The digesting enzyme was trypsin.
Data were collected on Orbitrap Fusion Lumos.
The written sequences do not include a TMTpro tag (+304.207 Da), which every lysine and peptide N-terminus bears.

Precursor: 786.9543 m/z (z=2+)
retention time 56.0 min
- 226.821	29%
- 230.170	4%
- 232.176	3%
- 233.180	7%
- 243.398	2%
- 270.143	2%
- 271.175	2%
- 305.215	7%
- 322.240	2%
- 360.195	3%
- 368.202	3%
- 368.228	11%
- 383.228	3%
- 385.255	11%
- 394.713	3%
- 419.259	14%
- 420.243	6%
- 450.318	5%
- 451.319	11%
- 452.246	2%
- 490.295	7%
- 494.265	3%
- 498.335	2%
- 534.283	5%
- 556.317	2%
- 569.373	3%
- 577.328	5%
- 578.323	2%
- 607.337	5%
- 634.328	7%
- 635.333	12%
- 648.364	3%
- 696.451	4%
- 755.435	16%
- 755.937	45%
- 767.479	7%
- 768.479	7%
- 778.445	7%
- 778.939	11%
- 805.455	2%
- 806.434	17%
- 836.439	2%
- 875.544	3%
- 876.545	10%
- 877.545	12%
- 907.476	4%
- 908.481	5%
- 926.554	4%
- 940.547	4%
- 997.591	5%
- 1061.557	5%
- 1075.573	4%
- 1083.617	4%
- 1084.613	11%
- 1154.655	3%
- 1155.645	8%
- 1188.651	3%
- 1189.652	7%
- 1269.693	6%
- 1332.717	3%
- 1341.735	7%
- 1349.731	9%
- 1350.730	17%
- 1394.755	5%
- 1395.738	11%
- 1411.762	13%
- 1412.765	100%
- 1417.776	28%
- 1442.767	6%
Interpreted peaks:
  385.255 y3+
  498.335 y4+
  569.373 y5+
  767.479 y7+
  1083.617 y11+
  1154.655 y12+
  419.259 b1+
  490.295 b2+
  577.328 b3+
  648.364 b4+
  806.434 b6+
  1075.573 b9+
  1188.651 b10+
  271.175 y2-NH3+
  368.228 y3-NH3+
  778.445 p-NH3++
  305.215 tag ion
Peptide call: NASASAPTALPLR
Match probability: 99%
Close rivals: none found
PTMs: only the fixed ones
Molecular formula: C62[13C]7H118N18[15N]2O21
Neutral mass: 1571.894 Da
Residues whose order the peaks leave open: S5-A6, P7-T8, P11-R13